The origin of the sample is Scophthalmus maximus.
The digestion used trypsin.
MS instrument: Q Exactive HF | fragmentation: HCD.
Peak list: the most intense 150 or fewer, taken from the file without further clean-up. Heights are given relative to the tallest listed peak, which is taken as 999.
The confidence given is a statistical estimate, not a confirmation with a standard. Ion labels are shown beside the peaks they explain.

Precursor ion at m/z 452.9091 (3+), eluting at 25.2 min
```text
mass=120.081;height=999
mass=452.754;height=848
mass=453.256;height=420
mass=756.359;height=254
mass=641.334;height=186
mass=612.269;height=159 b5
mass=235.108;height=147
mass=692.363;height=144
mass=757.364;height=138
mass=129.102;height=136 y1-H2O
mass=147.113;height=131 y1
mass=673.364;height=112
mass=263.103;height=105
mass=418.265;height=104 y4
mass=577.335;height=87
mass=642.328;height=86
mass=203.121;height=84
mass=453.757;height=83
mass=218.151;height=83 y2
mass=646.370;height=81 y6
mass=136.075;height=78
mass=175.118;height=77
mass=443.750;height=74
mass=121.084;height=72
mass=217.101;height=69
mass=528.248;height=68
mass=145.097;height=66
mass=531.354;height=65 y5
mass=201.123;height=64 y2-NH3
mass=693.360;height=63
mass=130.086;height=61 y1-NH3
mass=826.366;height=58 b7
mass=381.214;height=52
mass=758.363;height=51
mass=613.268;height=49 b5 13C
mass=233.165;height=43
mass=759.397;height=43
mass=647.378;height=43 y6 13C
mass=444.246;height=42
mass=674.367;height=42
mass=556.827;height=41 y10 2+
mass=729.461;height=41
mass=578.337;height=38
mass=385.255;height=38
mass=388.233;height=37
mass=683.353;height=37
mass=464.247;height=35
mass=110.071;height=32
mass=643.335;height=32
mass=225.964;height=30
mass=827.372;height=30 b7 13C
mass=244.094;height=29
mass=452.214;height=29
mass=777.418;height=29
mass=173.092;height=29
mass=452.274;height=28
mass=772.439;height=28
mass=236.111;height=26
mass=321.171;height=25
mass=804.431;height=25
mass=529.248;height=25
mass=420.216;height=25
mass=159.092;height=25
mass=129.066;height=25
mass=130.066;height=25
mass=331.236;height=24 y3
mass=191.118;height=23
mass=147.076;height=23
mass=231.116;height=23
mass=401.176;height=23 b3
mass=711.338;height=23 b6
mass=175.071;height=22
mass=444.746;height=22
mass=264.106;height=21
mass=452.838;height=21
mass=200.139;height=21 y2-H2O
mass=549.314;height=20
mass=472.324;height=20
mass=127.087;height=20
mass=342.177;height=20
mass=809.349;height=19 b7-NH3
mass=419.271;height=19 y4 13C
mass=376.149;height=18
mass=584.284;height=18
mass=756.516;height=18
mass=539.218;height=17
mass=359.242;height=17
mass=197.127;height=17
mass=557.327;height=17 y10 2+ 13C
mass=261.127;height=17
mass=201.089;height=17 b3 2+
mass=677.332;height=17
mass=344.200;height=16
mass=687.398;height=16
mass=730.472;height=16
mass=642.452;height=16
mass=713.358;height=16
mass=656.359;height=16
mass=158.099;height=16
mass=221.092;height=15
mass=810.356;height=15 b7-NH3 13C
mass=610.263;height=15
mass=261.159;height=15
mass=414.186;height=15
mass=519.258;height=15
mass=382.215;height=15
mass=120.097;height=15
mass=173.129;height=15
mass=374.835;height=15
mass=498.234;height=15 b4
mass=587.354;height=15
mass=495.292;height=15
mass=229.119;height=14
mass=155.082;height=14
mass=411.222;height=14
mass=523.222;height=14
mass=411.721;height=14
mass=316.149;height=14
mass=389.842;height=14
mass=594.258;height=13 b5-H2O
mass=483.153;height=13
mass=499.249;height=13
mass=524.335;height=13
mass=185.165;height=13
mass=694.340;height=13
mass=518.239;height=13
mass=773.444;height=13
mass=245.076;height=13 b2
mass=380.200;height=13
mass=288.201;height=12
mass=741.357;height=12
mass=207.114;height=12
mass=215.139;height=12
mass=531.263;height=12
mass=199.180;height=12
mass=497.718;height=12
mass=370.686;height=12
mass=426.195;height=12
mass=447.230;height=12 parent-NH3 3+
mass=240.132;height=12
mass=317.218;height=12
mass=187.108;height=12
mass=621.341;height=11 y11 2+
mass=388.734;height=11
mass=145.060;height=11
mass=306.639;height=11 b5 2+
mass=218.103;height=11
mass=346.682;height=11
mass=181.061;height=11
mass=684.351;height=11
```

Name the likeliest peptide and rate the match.
DERPNVDISLAK, 0.99

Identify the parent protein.
Annexin (anxa11a, A0A8D3BGJ0), residues 393 to 404; the same sequence is also encoded elsewhere (other genes: 2).

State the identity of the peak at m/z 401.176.
The peak at m/z 401.176 belongs to b3, i.e. the first 3 residues (DER), charge 1+.

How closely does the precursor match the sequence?
Error +0.7 ppm vs. calculated m/z 452.9088.

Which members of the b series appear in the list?
b2, b3, b4, b5, b6 and b7.